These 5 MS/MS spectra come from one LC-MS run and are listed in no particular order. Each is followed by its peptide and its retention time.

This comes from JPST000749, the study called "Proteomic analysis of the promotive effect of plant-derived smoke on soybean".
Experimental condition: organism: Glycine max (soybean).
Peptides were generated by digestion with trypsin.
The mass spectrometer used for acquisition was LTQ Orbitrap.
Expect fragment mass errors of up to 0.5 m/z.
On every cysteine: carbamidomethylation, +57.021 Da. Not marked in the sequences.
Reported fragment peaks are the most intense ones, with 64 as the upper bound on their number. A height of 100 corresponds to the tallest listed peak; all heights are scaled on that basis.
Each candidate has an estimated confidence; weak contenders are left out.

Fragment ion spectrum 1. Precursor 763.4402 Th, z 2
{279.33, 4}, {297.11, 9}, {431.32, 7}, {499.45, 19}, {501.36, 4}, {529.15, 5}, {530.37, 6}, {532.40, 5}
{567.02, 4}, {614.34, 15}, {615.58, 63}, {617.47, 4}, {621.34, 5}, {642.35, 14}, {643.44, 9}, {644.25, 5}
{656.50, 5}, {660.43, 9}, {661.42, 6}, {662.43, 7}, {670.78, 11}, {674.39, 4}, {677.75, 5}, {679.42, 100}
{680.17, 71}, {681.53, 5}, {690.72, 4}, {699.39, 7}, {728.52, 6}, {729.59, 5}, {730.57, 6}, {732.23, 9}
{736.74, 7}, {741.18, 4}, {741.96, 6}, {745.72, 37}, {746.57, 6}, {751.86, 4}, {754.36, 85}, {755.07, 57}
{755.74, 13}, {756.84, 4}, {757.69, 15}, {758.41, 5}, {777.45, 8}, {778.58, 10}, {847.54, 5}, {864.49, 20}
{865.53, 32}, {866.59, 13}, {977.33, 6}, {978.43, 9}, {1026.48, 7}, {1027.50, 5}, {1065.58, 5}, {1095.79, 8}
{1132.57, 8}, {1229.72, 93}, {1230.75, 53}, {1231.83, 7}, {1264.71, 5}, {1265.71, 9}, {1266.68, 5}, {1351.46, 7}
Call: APKPPSTGLFVGLNK
ID confidence: 99%
Assigned peaks:
{279.33, 4} (none), {297.11, 9} (b3), {431.32, 7} (y4), {499.45, 19} (none), {501.36, 4} (none), {529.15, 5} (none), {530.37, 6} (y5), {532.40, 5} (none)
{567.02, 4} (none), {614.34, 15} (none), {615.58, 63} (y12++), {617.47, 4} (none), {621.34, 5} (none), {642.35, 14} (none), {643.44, 9} (none), {644.25, 5} (none)
{656.50, 5} (none), {660.43, 9} (y6-NH3), {661.42, 6} (none), {662.43, 7} (b7-NH3), {670.78, 11} (none), {674.39, 4} (none), {677.75, 5} (none), {679.42, 100} (b7 or y13++)
{680.17, 71} (none), {681.53, 5} (none), {690.72, 4} (none), {699.39, 7} (none), {728.52, 6} (none), {729.59, 5} (none), {730.57, 6} (none), {732.23, 9} (none)
{736.74, 7} (none), {741.18, 4} (none), {741.96, 6} (none), {745.72, 37} (none), {746.57, 6} (none), {751.86, 4} (none), {754.36, 85} (prec-H2O++), {755.07, 57} (none)
{755.74, 13} (none), {756.84, 4} (none), {757.69, 15} (none), {758.41, 5} (none), {777.45, 8} (none), {778.58, 10} (none), {847.54, 5} (y8), {864.49, 20} (none)
{865.53, 32} (none), {866.59, 13} (none), {977.33, 6} (none), {978.43, 9} (b10-H2O), {1026.48, 7} (none), {1027.50, 5} (none), {1065.58, 5} (none), {1095.79, 8} (none)
{1132.57, 8} (y11), {1229.72, 93} (y12), {1230.75, 53} (y12 isotope), {1231.83, 7} (none), {1264.71, 5} (none), {1265.71, 9} (b13), {1266.68, 5} (b13 isotope), {1351.46, 7} (none)
Elution time: 37.4 minutes

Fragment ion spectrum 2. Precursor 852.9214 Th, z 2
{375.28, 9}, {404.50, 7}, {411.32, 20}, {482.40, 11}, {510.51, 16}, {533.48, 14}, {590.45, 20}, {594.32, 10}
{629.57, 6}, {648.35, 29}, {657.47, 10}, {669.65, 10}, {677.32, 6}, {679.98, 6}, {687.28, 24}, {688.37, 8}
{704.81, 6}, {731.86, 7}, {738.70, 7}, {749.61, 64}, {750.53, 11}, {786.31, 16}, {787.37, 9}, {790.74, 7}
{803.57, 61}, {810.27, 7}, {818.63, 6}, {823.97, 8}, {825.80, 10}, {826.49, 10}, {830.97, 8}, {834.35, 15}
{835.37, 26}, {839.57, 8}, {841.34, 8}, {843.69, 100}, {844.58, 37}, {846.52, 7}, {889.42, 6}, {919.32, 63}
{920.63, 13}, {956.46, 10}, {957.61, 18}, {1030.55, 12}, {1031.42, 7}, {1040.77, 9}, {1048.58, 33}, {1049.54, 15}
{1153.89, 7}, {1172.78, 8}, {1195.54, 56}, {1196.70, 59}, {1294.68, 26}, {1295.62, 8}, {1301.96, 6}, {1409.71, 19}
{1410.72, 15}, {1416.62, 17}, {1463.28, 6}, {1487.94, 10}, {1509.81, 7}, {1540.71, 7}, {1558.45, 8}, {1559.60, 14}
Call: VPVDVFEGITDEDAAK
ID confidence: 99%
Assigned peaks:
{375.28, 9} (none), {404.50, 7} (y4), {411.32, 20} (b4), {482.40, 11} (a5), {510.51, 16} (b5), {533.48, 14} (y5), {590.45, 20} (none), {594.32, 10} (none)
{629.57, 6} (a6), {648.35, 29} (y6), {657.47, 10} (b6), {669.65, 10} (none), {677.32, 6} (none), {679.98, 6} (none), {687.28, 24} (none), {688.37, 8} (none)
{704.81, 6} (none), {731.86, 7} (none), {738.70, 7} (none), {749.61, 64} (y7), {750.53, 11} (y7 isotope), {786.31, 16} (b7), {787.37, 9} (b7 isotope), {790.74, 7} (none)
{803.57, 61} (y15++), {810.27, 7} (none), {818.63, 6} (none), {823.97, 8} (none), {825.80, 10} (none), {826.49, 10} (none), {830.97, 8} (none), {834.35, 15} (none)
{835.37, 26} (none), {839.57, 8} (none), {841.34, 8} (none), {843.69, 100} (none), {844.58, 37} (none), {846.52, 7} (none), {889.42, 6} (none), {919.32, 63} (y9)
{920.63, 13} (none), {956.46, 10} (b9), {957.61, 18} (none), {1030.55, 12} (y10-H2O), {1031.42, 7} (none), {1040.77, 9} (none), {1048.58, 33} (y10), {1049.54, 15} (y10 isotope)
{1153.89, 7} (none), {1172.78, 8} (b11), {1195.54, 56} (y11), {1196.70, 59} (none), {1294.68, 26} (y12), {1295.62, 8} (y12 isotope), {1301.96, 6} (none), {1409.71, 19} (y13)
{1410.72, 15} (y13 isotope), {1416.62, 17} (b13), {1463.28, 6} (none), {1487.94, 10} (b14), {1509.81, 7} (none), {1540.71, 7} (b15-H2O), {1558.45, 8} (none), {1559.60, 14} (none)
Elution time: 45.4 minutes

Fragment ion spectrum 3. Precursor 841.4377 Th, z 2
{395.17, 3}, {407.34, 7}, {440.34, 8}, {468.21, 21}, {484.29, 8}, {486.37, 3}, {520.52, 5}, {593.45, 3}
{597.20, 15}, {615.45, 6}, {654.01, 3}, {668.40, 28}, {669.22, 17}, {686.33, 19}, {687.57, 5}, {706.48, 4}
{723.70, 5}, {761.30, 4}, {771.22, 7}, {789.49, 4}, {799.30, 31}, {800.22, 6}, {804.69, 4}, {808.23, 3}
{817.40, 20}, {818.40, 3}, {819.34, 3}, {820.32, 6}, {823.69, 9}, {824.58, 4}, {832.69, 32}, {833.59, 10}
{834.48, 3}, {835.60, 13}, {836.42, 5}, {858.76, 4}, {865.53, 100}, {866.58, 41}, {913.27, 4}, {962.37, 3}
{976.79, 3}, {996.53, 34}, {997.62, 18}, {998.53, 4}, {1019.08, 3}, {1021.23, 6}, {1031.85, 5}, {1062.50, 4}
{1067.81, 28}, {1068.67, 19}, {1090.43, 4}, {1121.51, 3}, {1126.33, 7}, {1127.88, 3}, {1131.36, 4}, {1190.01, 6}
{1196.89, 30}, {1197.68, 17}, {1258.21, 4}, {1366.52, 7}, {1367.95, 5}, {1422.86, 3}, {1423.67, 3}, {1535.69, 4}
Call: EWGIEAMPTFLFLK
ID confidence: 99%
Assigned peaks:
{395.17, 3} (none), {407.34, 7} (y3), {440.34, 8} (none), {468.21, 21} (b4-H2O), {484.29, 8} (none), {486.37, 3} (b4), {520.52, 5} (y4), {593.45, 3} (none)
{597.20, 15} (b5-H2O), {615.45, 6} (b5), {654.01, 3} (none), {668.40, 28} (b6-H2O), {669.22, 17} (none), {686.33, 19} (b6), {687.57, 5} (none), {706.48, 4} (none)
{723.70, 5} (none), {761.30, 4} (none), {771.22, 7} (none), {789.49, 4} (none), {799.30, 31} (b7-H2O), {800.22, 6} (b7-H2O isotope), {804.69, 4} (none), {808.23, 3} (none)
{817.40, 20} (b7), {818.40, 3} (b7 isotope), {819.34, 3} (none), {820.32, 6} (none), {823.69, 9} (none), {824.58, 4} (none), {832.69, 32} (prec-H2O++), {833.59, 10} (none)
{834.48, 3} (none), {835.60, 13} (none), {836.42, 5} (none), {858.76, 4} (none), {865.53, 100} (y7), {866.58, 41} (y7 isotope), {913.27, 4} (none), {962.37, 3} (none)
{976.79, 3} (none), {996.53, 34} (y8), {997.62, 18} (y8 isotope), {998.53, 4} (none), {1019.08, 3} (none), {1021.23, 6} (none), {1031.85, 5} (none), {1062.50, 4} (none)
{1067.81, 28} (y9), {1068.67, 19} (y9 isotope), {1090.43, 4} (none), {1121.51, 3} (none), {1126.33, 7} (none), {1127.88, 3} (none), {1131.36, 4} (none), {1190.01, 6} (none)
{1196.89, 30} (y10), {1197.68, 17} (none), {1258.21, 4} (none), {1366.52, 7} (none), {1367.95, 5} (none), {1422.86, 3} (b12), {1423.67, 3} (b12 isotope), {1535.69, 4} (none)
Elution time: 70.9 minutes

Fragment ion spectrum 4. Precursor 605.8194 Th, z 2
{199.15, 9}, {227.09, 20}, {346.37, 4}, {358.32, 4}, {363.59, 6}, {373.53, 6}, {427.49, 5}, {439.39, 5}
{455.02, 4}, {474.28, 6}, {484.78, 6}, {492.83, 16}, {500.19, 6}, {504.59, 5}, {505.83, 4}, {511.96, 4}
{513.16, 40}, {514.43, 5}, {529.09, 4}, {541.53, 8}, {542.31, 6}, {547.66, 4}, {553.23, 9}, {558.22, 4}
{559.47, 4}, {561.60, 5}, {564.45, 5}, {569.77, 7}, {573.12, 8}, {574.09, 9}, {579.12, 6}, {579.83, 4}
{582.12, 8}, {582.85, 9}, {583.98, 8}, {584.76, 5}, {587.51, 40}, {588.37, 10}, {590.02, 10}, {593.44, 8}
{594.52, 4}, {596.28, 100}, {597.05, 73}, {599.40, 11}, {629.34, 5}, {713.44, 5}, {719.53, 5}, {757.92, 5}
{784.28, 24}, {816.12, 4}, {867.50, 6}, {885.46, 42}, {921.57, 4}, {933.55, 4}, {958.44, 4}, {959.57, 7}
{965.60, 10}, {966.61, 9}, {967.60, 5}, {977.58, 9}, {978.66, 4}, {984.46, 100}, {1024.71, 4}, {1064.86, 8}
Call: IIVTSDSNFSK
ID confidence: 99%
Assigned peaks:
{199.15, 9} (a2), {227.09, 20} (b2), {346.37, 4} (none), {358.32, 4} (none), {363.59, 6} (none), {373.53, 6} (none), {427.49, 5} (none), {439.39, 5} (none)
{455.02, 4} (none), {474.28, 6} (none), {484.78, 6} (none), {492.83, 16} (y9++), {500.19, 6} (none), {504.59, 5} (none), {505.83, 4} (none), {511.96, 4} (none)
{513.16, 40} (none), {514.43, 5} (b5), {529.09, 4} (none), {541.53, 8} (none), {542.31, 6} (none), {547.66, 4} (none), {553.23, 9} (none), {558.22, 4} (none)
{559.47, 4} (none), {561.60, 5} (none), {564.45, 5} (none), {569.77, 7} (none), {573.12, 8} (none), {574.09, 9} (none), {579.12, 6} (none), {579.83, 4} (none)
{582.12, 8} (y5), {582.85, 9} (none), {583.98, 8} (none), {584.76, 5} (none), {587.51, 40} (none), {588.37, 10} (none), {590.02, 10} (none), {593.44, 8} (none)
{594.52, 4} (none), {596.28, 100} (none), {597.05, 73} (none), {599.40, 11} (none), {629.34, 5} (b6), {713.44, 5} (none), {719.53, 5} (none), {757.92, 5} (none)
{784.28, 24} (y7), {816.12, 4} (none), {867.50, 6} (y8-H2O), {885.46, 42} (y8), {921.57, 4} (none), {933.55, 4} (none), {958.44, 4} (none), {959.57, 7} (b9-H2O)
{965.60, 10} (none), {966.61, 9} (none), {967.60, 5} (none), {977.58, 9} (b9), {978.66, 4} (b9 isotope), {984.46, 100} (y9), {1024.71, 4} (none), {1064.86, 8} (none)
Elution time: 24.2 minutes

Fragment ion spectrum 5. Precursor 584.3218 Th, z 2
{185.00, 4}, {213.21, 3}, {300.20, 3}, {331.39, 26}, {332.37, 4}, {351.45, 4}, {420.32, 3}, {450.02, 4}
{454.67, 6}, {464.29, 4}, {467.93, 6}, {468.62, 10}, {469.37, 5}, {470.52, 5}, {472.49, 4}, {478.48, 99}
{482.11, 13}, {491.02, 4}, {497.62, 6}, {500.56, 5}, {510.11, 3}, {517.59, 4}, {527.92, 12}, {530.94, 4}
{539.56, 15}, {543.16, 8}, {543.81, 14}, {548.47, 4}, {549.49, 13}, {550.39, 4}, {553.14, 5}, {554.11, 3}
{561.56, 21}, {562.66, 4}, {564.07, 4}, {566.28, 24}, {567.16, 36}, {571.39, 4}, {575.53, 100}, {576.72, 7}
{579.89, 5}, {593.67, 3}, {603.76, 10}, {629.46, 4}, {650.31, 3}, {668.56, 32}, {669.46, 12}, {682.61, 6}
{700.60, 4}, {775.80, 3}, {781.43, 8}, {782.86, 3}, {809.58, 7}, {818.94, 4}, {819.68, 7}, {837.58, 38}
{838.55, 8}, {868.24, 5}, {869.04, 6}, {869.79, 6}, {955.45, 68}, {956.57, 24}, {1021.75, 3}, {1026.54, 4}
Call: LVSSIEAHPSK
ID confidence: 99%
Assigned peaks:
{185.00, 4} (none), {213.21, 3} (b2), {300.20, 3} (none), {331.39, 26} (y3), {332.37, 4} (none), {351.45, 4} (none), {420.32, 3} (none), {450.02, 4} (none)
{454.67, 6} (none), {464.29, 4} (none), {467.93, 6} (none), {468.62, 10} (y4), {469.37, 5} (none), {470.52, 5} (none), {472.49, 4} (a5), {478.48, 99} (y9++)
{482.11, 13} (none), {491.02, 4} (none), {497.62, 6} (none), {500.56, 5} (b5), {510.11, 3} (none), {517.59, 4} (none), {527.92, 12} (y10++), {530.94, 4} (none)
{539.56, 15} (y5), {543.16, 8} (none), {543.81, 14} (none), {548.47, 4} (none), {549.49, 13} (none), {550.39, 4} (none), {553.14, 5} (none), {554.11, 3} (none)
{561.56, 21} (none), {562.66, 4} (none), {564.07, 4} (none), {566.28, 24} (none), {567.16, 36} (none), {571.39, 4} (none), {575.53, 100} (prec-H2O++), {576.72, 7} (none)
{579.89, 5} (none), {593.67, 3} (none), {603.76, 10} (none), {629.46, 4} (b6), {650.31, 3} (none), {668.56, 32} (y6), {669.46, 12} (y6 isotope), {682.61, 6} (b7-H2O)
{700.60, 4} (b7), {775.80, 3} (none), {781.43, 8} (none), {782.86, 3} (none), {809.58, 7} (none), {818.94, 4} (none), {819.68, 7} (b8-H2O), {837.58, 38} (b8)
{838.55, 8} (b8 isotope), {868.24, 5} (none), {869.04, 6} (none), {869.79, 6} (none), {955.45, 68} (y9), {956.57, 24} (y9 isotope), {1021.75, 3} (b10), {1026.54, 4} (none)
Elution time: 14.9 minutes